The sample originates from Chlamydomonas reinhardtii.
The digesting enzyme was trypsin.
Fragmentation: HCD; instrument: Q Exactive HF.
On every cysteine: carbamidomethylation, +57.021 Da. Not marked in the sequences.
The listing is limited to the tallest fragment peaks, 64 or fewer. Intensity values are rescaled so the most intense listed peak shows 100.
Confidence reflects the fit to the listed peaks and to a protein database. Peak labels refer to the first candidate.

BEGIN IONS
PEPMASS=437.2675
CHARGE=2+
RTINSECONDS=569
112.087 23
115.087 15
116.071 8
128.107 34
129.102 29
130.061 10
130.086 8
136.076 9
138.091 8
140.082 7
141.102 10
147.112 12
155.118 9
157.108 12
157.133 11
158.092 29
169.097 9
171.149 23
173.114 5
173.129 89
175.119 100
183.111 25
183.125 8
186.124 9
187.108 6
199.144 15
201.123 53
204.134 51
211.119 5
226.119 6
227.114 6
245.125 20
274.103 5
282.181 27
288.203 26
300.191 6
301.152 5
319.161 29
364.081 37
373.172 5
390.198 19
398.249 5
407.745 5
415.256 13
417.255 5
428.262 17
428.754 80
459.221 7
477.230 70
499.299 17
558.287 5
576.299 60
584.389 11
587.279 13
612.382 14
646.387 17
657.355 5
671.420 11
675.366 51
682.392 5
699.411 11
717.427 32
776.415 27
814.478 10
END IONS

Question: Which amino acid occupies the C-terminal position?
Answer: Arginine, written R.

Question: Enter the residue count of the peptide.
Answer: Number of residues: 8.

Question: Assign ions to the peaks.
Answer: y1 at 175.119 | precursor-NH3(2+) at 428.754 | y7 at 717.427 | y1-NH3 at 158.092 | immonium R-NH3 at 112.087 | y2-NH3 at 245.125 | b5 at 499.299 | y6 at 646.387 | precursor-H2O(2+) at 428.262 | b6 at 612.382 | int. LTLS at 415.256 | y1-H2O at 157.108 | b7 at 699.411 | a6 at 584.389 | a7 at 671.420 | b2-NH3 at 211.119 | b4 at 398.249 | b7-NH3 at 682.392

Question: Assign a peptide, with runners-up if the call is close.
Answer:
  RAGLTLSR, very high, 99%
Further peaks fit a co-eluting peptide: VTVVSADGK (2+), giving y1 at 147.112 | b2 at 201.123 | y2 at 204.134 | b3 at 300.191 | y3 at 319.161 | y4 at 390.198 | y5 at 477.230 | y6 at 576.299 | y7 at 675.366 | y8 at 776.415